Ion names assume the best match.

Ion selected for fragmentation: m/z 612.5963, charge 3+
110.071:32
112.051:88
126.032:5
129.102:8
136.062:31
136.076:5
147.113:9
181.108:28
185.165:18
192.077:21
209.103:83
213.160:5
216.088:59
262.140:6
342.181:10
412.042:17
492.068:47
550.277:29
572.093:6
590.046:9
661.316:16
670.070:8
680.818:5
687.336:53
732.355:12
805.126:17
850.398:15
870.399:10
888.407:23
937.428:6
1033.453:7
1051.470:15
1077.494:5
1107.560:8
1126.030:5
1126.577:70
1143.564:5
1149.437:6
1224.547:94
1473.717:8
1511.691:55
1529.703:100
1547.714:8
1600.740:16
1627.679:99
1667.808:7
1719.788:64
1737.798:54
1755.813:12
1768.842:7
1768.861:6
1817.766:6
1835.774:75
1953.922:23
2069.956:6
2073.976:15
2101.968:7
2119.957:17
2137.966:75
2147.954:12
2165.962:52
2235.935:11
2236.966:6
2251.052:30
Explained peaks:
110.071	imm H
129.102	y1-H2O
136.076	imm Y
147.113	y1
181.108	a2
209.103	b2
262.140	y2
342.181	internal PPF
550.277	b5
661.316	y6
687.336	b6
732.355	y7
850.398	b7
888.407	y9-H3PO4
937.428	b8
1051.470	y10-H3PO4
1077.494	b10-H3PO4
1149.437	y10
1529.703	y14-H3PO4
1600.740	y15-H3PO4
1627.679	y14
1835.774	precursor
Peptide candidates:
#1 HAPPFHYSS(ph)APNSTDK (more likely than not, 65%)
#2 HAPPFHYS(ph)SAPNSTDK (less likely, 30%)
The doubt is over which residue is modified.
Precursor neutral mass: 1834.767 Da

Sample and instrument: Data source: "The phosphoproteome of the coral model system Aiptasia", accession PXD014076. Biological source: Exaiptasia diaphana. Sample conditions: material: whole anemones; extract: TiO2 phosphopeptide enrichment after high pH fractionation. Proteins were cut into peptides with trypsin. The software merged each recognised isotope cluster into one peak at charge 1.